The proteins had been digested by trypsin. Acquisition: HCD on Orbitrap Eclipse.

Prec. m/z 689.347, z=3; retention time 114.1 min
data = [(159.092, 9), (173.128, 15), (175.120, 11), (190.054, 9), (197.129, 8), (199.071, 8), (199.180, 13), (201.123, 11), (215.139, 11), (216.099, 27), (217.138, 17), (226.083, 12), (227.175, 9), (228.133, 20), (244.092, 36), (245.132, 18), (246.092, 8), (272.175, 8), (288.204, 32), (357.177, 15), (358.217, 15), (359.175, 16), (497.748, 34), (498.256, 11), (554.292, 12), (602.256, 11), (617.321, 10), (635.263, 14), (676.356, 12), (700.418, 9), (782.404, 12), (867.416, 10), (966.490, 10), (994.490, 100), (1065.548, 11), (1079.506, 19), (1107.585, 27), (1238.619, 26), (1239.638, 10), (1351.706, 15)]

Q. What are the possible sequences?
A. NELNMIIMLPDEHIDLR 0.99

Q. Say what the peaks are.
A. y1 at 175.120; internal-II-CO at 199.180; a2 at 216.099; internal-MI-CO at 217.138; b2-H2O at 226.083; internal-II at 227.175; internal-LN at 228.133; b2 at 244.092; internal-MI at 245.132; internal-NM at 246.092; y2 at 288.204; b3 at 357.177; internal-MII at 358.217; internal-LNM at 359.175; y8++ at 497.748; y9++ at 554.292; b5 at 602.256; y11++ at 676.356; y6 at 782.404; y8 at 994.490; y9 at 1107.585; y10 at 1238.619; y11 at 1351.706

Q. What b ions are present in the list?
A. b2, b3 and b5.

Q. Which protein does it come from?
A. Serpin B6 (LOC100760352, A0A8C2M7B0), residues 249 to 265.

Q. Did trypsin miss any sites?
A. Zero.

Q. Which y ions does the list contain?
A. y1, y2, y6, y8, y9, y10 and y11.